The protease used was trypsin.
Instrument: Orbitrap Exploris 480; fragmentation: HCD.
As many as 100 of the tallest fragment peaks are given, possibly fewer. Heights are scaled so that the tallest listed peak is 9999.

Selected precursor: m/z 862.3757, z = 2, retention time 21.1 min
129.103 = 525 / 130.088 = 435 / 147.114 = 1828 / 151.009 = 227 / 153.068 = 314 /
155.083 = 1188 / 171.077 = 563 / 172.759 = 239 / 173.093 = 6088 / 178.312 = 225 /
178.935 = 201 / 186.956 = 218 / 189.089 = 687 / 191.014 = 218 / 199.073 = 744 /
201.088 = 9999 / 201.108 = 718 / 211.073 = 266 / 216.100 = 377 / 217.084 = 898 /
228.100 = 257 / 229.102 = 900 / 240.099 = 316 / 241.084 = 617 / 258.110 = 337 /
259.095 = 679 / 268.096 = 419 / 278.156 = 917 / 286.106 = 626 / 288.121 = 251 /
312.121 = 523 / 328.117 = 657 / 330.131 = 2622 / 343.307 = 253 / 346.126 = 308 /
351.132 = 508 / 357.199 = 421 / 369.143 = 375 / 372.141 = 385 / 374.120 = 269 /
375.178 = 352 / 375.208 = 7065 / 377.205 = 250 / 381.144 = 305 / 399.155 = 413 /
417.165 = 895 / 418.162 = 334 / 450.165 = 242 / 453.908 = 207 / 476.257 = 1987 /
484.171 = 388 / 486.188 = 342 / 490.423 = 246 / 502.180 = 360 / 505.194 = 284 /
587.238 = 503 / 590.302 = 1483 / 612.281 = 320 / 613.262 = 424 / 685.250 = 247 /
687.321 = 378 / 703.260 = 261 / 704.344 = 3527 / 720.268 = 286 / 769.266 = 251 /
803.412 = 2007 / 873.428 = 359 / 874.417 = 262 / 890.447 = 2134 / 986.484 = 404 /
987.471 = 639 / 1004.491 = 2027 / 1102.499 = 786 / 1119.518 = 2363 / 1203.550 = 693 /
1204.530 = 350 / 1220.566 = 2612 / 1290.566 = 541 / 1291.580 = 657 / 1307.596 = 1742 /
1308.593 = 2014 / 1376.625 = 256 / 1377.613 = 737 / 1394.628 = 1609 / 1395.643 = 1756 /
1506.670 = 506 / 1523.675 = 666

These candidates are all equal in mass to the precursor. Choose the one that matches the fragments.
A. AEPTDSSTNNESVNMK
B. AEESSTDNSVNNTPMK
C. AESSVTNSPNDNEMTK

AEESSTDNSVNNTPMK, option B. Looking at matched b and y ions, we get 4 for A, 18 for B and 4 for C.

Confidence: 99%
Assigned peaks: y1-H2O (129.103), y1-NH3 (130.088), y1 (147.114), int(ST-H2O) (171.077), a2 (173.093), int(ST) (189.089), int(ES-H2O) (199.073), b2 (201.088), int(PM-CO) (201.108), int(NT) (216.100), int(ES) (217.084), int(PM) (229.102), int(EE-H2O) (241.084), int(EE) (259.095), y2 (278.156), b3-H2O (312.121), int(EES-H2O) (328.117), b3 (330.131), int(EES) (346.126), y3-H2O (357.199), y3 (375.208), b4-H2O (399.155), b4 (417.165), int(STDN) (418.162), y4 (476.257), b5-H2O (486.188), b6-H2O (587.238), y5 (590.302), y6-NH3 (687.321), y6 (704.344), b7 (720.268), y7 (803.412), y8 (890.447), y9-H2O (986.484), y9-NH3 (987.471), y9 (1004.491), y10-NH3 (1102.499), y10 (1119.518), y11 (1220.566), y12-NH3 (1290.566), y12-NH3 iso1 (1291.580), y12 (1307.596), y12 iso1 (1308.593), y13-H2O (1376.625), y13-NH3 (1377.613), y13 (1394.628), y13 iso1 (1395.643), y14 (1523.675)